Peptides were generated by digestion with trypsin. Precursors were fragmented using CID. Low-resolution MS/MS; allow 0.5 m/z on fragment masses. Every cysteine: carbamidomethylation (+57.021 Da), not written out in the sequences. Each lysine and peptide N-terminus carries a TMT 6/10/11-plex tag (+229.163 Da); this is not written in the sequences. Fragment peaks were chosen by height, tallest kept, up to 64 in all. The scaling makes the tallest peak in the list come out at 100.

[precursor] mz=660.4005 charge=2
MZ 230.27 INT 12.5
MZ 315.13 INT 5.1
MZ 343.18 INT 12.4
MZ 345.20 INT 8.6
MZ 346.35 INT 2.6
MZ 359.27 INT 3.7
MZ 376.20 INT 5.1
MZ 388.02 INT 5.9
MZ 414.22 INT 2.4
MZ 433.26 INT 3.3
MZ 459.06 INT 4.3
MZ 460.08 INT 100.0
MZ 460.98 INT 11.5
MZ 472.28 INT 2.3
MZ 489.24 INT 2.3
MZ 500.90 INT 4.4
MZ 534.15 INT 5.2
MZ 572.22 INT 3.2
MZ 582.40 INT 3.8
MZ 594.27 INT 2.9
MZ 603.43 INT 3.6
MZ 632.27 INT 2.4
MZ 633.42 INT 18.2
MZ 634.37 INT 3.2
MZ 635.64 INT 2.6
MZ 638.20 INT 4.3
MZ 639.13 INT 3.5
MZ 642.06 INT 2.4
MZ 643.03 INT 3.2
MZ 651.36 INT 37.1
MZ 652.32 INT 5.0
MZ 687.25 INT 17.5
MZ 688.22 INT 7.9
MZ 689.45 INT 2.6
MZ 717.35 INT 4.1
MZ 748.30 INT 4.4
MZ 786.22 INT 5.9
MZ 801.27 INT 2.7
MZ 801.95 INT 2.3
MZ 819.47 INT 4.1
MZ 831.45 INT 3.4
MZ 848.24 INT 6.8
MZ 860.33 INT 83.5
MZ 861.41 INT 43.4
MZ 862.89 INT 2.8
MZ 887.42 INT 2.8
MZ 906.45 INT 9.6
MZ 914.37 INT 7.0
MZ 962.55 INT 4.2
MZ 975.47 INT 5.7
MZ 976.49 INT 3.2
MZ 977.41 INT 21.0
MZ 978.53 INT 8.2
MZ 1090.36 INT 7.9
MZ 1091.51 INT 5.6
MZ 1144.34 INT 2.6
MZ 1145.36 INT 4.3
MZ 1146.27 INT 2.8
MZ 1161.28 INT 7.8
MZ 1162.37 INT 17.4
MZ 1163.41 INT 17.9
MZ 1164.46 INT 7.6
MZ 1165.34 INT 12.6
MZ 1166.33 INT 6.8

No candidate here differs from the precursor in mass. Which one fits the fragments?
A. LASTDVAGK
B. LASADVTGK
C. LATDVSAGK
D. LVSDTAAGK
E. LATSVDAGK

LASADVTGK, choice B. Per candidate, the matched b and y ions number 13 for A, 16 for B, 8 for C, 6 for D and 9 for E.

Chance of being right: 99%
Peaks accounted for:
651.36 → prec-H2O 2+
977.41 → y8
633.42 → y4
687.25 → b5
343.18 → b1
906.45 → y7
978.53 → y8 13C
688.22 → b5 13C
534.15 → y3
315.13 → a1
376.20 → y1
748.30 → y5
819.47 → y6
433.26 → y2
634.37 → y4 13C
572.22 → b4
887.42 → b7
414.22 → b2
489.24 → y8 2+